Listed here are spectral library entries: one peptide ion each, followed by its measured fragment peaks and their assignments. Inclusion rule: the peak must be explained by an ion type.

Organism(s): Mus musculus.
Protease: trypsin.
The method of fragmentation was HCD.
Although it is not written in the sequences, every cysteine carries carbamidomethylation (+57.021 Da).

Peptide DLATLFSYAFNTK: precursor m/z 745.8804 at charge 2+
120.081 44 immonium F
129.102 24 y(1)-H2O
136.076 32 immonium Y
147.113 22 y(1)
187.144 14 internal TL-CO
201.123 100 a(2)
215.139 12 internal TL
216.098 19 internal NT
229.118 79 b(2)
300.155 28 b(3)
362.203 25 y(3)
383.192 53 b(4)-H2O
401.204 22 b(4)
496.278 11 b(5)-H2O
509.270 24 y(4)
580.309 23 y(5)
743.372 19 y(6)
830.408 47 y(7)
977.469 71 y(8)
1090.557 28 y(9)
1191.606 17 y(10)
1262.652 15 y(11)
Conf.: very high

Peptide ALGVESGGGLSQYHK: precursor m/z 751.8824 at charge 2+
110.071 22 immonium H
129.102 68 y(1)-H2O
130.086 10 y(1)-NH3
136.075 9 immonium Y
147.112 21 y(1)
157.097 28 internal GV
157.133 51 a(2)
185.128 48 b(2)
242.149 100 b(3)
266.160 9 y(2)-H2O
284.171 28 y(2)
286.138 13 internal GVE
313.222 56 a(4)
341.218 24 b(4)
447.235 18 y(3)
517.259 11 y(10)++
572.771 16 y(11)-H2O++
581.780 16 y(11)++
631.310 9 y(12)++
659.823 27 y(13)++
662.325 30 y(5)
716.361 9 y(14)++
742.874 16 p-H2O++
832.430 11 y(7)
889.452 23 y(8)
946.472 58 y(9)
1033.503 87 y(10)
1144.535 23 y(11)-H2O
1162.547 93 y(11)
1318.634 26 y(13)
Conf.: very high

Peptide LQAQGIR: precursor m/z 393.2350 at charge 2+
84.045 10 immonium Q-NH3
86.097 100 immonium L/I
101.071 6 immonium Q
112.087 4 immonium R-NH3
175.119 44 y(1)
225.123 9 b(2)-NH3
242.150 16 b(2)
288.203 6 y(2)
345.223 10 y(3)
384.232 7 p-H2O++
544.320 26 y(5)
Conf.: high

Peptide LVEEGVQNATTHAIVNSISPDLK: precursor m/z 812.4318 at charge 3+
185.165 100 a(2)
201.123 11 internal SI
213.159 50 b(2)
229.117 10 internal VE
260.197 28 y(2)
342.203 11 b(3)
472.276 33 y(4)
559.309 26 y(5)
759.428 9 y(7)
840.950 12 y(16)++
841.448 16 y(16)++ iso1
873.468 21 y(8)
896.470 19 y(17)-NH3++
904.977 17 y(17)++
972.537 21 y(9)
974.512 11 y(19)-NH3++
983.024 30 y(19)++
1047.543 19 y(20)++
1085.620 15 y(10)
1103.059 10 y(21)-H2O++
1103.557 20 y(21)-NH3++
1112.068 37 y(21)++
1156.661 14 y(11)
1293.715 10 y(12)
Conf.: very high